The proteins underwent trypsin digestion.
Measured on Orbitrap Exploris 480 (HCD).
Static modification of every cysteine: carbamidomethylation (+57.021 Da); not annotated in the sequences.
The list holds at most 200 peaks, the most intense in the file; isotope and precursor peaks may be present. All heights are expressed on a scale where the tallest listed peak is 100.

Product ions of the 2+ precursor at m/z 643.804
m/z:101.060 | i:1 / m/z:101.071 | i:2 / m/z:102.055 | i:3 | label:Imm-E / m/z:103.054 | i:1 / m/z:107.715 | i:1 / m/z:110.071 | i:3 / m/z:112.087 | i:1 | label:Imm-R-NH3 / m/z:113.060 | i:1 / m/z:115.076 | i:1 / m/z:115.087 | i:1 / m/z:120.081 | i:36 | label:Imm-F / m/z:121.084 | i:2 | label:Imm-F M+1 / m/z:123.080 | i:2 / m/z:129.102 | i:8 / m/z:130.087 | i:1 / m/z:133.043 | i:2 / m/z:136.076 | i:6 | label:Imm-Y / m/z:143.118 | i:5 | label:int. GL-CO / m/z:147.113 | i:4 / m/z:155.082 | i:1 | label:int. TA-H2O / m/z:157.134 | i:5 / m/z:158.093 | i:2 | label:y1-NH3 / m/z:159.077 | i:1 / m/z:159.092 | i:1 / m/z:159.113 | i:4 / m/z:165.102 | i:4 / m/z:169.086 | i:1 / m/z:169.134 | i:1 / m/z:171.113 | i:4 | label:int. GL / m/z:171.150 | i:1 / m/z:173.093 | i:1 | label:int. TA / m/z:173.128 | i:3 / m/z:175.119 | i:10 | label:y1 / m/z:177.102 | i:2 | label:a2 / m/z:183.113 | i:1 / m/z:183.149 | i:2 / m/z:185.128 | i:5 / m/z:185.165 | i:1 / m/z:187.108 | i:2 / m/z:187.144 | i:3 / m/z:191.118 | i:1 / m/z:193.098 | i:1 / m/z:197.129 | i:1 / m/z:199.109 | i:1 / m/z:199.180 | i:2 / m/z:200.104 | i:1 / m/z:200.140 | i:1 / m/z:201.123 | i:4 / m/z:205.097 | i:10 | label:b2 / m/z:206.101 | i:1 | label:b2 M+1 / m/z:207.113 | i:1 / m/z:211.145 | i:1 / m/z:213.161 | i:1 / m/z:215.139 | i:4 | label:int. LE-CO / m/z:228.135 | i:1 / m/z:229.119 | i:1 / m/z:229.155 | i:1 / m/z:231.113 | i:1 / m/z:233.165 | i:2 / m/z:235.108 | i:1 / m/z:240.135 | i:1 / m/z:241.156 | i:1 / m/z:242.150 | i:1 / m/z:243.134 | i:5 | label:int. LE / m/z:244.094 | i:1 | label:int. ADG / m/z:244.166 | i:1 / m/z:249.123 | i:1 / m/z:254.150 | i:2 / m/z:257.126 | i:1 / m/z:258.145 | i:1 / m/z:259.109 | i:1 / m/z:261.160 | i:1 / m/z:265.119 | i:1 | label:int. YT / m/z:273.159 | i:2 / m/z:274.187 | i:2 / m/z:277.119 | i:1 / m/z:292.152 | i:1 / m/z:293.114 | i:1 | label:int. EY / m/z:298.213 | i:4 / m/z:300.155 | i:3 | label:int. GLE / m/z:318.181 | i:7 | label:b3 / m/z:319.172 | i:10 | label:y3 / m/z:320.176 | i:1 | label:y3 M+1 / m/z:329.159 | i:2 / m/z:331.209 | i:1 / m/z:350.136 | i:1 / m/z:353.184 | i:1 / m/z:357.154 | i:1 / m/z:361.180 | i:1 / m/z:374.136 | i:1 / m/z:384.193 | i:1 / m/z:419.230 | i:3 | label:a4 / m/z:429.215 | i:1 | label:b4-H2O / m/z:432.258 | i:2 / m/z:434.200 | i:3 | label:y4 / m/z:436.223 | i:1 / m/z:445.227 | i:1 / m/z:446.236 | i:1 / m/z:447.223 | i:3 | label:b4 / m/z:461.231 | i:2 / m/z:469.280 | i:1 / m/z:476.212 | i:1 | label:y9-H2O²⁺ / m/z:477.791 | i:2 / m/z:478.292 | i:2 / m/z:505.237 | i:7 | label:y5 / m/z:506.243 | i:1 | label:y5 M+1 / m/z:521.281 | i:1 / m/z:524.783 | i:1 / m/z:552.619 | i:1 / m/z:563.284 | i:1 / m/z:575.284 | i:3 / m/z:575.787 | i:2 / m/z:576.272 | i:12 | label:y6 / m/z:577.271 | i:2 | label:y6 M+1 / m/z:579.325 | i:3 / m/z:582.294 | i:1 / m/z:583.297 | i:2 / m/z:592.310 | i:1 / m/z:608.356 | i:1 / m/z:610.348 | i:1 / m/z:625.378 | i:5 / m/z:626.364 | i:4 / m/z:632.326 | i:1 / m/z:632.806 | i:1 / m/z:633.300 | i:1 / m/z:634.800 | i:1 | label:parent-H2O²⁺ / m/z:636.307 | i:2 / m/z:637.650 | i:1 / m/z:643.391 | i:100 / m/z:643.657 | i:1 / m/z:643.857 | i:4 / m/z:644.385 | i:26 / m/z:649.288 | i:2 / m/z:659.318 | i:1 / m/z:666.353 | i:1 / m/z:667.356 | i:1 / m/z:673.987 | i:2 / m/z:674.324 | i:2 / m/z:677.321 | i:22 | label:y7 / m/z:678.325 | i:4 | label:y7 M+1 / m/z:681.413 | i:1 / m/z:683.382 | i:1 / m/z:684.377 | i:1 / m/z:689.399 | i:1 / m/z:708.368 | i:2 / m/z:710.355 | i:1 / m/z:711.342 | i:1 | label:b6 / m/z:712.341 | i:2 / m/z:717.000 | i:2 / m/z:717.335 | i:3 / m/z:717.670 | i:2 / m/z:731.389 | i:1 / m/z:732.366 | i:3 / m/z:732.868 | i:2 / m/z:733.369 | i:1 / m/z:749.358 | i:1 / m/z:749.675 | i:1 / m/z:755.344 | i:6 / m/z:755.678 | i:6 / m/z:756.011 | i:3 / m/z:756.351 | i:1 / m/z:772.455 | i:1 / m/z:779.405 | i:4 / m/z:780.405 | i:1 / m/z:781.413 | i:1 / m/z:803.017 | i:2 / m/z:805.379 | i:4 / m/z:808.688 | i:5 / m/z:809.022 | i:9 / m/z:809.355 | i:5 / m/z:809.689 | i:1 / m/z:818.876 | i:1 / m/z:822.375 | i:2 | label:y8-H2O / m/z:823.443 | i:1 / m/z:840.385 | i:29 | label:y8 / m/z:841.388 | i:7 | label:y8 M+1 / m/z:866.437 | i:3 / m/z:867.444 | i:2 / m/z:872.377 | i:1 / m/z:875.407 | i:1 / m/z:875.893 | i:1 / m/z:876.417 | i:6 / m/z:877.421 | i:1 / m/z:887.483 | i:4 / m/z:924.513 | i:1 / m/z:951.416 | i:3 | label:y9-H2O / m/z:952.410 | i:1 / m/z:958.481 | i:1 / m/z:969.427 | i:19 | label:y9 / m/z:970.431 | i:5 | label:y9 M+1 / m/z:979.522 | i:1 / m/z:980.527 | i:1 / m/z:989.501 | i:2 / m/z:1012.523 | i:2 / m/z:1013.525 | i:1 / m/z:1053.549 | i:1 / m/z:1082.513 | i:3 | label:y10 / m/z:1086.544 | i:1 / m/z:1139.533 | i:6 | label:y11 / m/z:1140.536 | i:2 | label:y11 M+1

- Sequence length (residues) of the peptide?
  Residue count: 12.

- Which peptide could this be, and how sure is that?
    FGLEYTAADGSR, probability 99%